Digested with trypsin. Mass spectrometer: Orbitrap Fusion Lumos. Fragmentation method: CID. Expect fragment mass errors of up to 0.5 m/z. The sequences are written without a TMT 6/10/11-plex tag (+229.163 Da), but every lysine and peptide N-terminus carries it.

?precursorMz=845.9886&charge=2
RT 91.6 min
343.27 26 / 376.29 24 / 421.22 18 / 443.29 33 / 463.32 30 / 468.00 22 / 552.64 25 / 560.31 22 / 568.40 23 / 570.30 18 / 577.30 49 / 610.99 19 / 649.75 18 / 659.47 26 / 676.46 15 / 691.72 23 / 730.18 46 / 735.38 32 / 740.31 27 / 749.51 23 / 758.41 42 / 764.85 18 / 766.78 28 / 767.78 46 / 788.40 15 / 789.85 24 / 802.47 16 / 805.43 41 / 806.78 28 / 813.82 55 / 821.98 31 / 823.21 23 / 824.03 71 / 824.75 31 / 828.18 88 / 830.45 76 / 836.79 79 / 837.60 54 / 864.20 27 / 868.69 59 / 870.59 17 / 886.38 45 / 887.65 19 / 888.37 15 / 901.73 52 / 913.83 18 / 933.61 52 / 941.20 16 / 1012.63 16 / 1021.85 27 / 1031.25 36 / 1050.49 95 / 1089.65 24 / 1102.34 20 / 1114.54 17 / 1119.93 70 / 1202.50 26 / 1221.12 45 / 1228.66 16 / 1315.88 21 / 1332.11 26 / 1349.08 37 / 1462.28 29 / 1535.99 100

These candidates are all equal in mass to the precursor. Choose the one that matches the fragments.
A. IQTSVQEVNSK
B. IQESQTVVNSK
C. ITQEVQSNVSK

Final answer: A, IQTSVQEVNSK.

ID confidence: near certain
Peak identities:
343.27	b1
376.29	y1
443.29	a2
463.32	y2
560.31	y3-NH3 or y8²⁺
577.30	y3
610.99	y9²⁺
659.47	b4
676.46	y4
758.41	b5
788.40	y5-NH3
805.43	y5
836.79	precursor-H2O²⁺
886.38	b6
933.61	y6
1114.54	b8
1119.93	y8
1228.66	b9
1315.88	b10